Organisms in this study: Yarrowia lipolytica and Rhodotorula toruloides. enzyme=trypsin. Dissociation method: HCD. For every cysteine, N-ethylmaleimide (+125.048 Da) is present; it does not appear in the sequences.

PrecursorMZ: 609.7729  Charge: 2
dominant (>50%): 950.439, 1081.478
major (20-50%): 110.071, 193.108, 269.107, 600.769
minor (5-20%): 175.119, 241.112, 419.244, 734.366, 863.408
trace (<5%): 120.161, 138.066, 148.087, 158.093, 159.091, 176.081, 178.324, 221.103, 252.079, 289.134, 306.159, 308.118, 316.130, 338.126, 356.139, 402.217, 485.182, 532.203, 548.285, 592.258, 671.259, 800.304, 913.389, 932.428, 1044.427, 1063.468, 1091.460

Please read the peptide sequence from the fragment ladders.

The precursor, m/z 609.7729 with charge state 2+, has neutral mass 1217.531 Da.

The y series goes from the C-terminus, and its starting value is water plus a proton (19.018):
y1 175.119: +156.101 = R
y2 306.159: +131.040 = M
y3 419.244: +113.085 = L/I
y4 548.285: +129.041 = E
y5 734.366: +186.081 = W
y6 863.408: +129.042 = E
y7 950.439: +87.031 = S
y8 1081.478: +131.039 = M
From the end of the y ladder to the whole peptide (MH+): 137.06 = H

Take a proton (1.007) as the start and read the b series from the N-terminus:
b2 269.107: +268.100 = a mass that would fit H + M
b3 356.139: +87.032 = S
b4 485.182: +129.043 = E
b5 671.259: +186.077 = W
b6 800.304: +129.045 = E
b7 913.389: +113.085 = L/I
b8 1044.427: +131.038 = M
Delta mass, final b ion to full peptide (MH+ minus water): 156.10 = R

The sequence assigned to this spectrum is HMSEWELMR, and its computed mass is 1217.532 Da. The mass differences alone cannot distinguish L from I.

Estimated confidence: 0.99
Ions assigned: 175.119 (y1+), 306.159 (y2+), 419.244 (y3+), 548.285 (y4+), 734.366 (y5+), 863.408 (y6+), 950.439 (y7+), 1081.478 (y8+), 269.107 (b2+), 356.139 (b3+), 485.182 (b4+), 671.259 (b5+), 800.304 (b6+), 913.389 (b7+), 1044.427 (b8+), 158.093 (y1-NH3+), 289.134 (y2-NH3+), 402.217 (y3-NH3+), 932.428 (y7-H2O+), 1063.468 (y8-H2O+), 338.126 (b3-H2O+), 241.112 (a2+), 600.769 (precursor-H2O++), 316.130 (int. EW), 532.203 (int. SEWE), 110.071 (immonium H), 159.091 (immonium W)